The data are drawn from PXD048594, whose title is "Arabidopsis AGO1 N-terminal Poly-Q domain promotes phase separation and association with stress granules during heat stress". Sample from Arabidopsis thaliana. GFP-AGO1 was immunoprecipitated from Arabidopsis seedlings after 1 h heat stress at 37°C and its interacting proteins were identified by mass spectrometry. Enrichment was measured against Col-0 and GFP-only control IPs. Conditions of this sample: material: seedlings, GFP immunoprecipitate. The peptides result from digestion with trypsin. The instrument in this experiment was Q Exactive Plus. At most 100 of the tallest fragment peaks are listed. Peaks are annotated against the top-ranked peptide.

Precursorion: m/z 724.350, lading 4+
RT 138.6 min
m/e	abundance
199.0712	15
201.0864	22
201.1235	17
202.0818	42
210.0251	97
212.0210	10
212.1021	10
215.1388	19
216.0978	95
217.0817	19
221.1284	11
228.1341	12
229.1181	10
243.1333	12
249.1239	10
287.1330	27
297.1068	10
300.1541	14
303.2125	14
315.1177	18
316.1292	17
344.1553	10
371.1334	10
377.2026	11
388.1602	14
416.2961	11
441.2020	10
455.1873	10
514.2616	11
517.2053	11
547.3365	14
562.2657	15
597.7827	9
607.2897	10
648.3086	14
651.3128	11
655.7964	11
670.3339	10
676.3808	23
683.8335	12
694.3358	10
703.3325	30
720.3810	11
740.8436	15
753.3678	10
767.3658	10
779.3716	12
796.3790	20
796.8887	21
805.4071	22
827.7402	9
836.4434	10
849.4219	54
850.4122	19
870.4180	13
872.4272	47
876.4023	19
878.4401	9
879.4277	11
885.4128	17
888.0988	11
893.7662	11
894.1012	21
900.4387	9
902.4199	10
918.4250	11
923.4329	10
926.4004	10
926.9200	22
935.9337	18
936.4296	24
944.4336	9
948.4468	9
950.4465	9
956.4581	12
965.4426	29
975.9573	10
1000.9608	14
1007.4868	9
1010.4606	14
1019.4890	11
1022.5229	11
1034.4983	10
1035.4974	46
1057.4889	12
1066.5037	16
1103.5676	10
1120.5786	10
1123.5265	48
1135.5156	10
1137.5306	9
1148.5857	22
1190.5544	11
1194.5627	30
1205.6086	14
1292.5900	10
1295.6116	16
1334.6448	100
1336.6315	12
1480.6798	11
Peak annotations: b2 at 216.10, y9 at 1123.53, y10 at 1194.56, y7 at 965.44, b3 at 287.13, y5 at 676.38, y24^3 M+1 at 894.10, y11 at 1295.61, y8 at 1066.50, b2-NH3 at 199.07, y9^2 at 562.27, y13^2 at 740.84, y4 at 547.34, y2 at 303.21, y11^2 at 648.31, internal GEI at 300.15, y15-NH3^2 at 870.42, y12^2 at 683.83, b19-H2O^2 at 956.46, b12^2 at 651.31, y24^3 at 893.77, y3 at 416.30, y13 at 1480.68, y17^2 at 975.96, y10^2 at 597.78
Possible sequences:
1. SQAETGEIKGHYLNATAGTC(+57.02)EEMIKR (50%)
2. SQAETGEIKGHYLNATAGTC(+57.02)EEMLKR (50%)
Observed mass: 2893.371 Da